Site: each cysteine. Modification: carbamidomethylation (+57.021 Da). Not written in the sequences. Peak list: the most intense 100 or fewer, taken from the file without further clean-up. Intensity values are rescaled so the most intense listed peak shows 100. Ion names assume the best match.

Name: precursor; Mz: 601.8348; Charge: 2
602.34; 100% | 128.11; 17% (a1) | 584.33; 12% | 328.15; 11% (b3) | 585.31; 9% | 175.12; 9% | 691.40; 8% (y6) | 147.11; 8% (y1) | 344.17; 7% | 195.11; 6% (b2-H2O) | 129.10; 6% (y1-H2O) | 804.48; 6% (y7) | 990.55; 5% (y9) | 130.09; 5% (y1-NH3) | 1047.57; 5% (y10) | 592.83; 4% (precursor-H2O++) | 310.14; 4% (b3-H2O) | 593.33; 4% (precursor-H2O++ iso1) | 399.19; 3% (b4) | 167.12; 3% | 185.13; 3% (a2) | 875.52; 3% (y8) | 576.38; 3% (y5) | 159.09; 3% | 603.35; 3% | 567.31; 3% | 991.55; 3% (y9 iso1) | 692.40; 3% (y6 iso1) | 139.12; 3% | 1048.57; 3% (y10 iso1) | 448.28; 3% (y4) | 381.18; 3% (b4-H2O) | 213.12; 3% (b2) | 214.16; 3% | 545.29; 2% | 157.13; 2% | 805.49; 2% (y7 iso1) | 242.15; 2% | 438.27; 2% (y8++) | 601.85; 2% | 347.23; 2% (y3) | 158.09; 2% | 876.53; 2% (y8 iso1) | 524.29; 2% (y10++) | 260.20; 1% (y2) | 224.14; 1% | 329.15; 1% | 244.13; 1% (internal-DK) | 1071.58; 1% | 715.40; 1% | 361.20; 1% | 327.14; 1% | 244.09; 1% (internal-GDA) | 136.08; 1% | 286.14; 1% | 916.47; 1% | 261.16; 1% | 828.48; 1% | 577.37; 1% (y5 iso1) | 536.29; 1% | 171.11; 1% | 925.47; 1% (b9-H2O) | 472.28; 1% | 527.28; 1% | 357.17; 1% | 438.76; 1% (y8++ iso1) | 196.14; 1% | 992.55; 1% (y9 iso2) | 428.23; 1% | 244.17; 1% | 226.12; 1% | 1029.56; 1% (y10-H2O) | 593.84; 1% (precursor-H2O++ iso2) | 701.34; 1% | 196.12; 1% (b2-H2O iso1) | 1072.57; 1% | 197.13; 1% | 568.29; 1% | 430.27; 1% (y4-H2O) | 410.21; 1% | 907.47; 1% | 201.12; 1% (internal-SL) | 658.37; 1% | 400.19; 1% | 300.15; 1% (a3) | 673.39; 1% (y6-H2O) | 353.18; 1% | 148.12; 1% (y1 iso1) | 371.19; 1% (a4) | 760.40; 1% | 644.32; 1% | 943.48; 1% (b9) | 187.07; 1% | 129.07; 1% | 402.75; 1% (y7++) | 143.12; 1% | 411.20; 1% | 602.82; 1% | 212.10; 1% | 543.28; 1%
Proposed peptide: (+42.01)-LGDAIDKTSLK, 0.75; something unlisted, 0.25
Observed mass: 1201.655 Da

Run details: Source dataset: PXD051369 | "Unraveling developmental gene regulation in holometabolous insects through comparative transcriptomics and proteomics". Sample source (organism): Bombyx mori. Conditions of this sample: material: whole animal; time: pupa, day 3 post-pupation; stage: pupa. The enzyme used for digestion was trypsin. Instrument used: Orbitrap Exploris 480. Fragmentation used: HCD.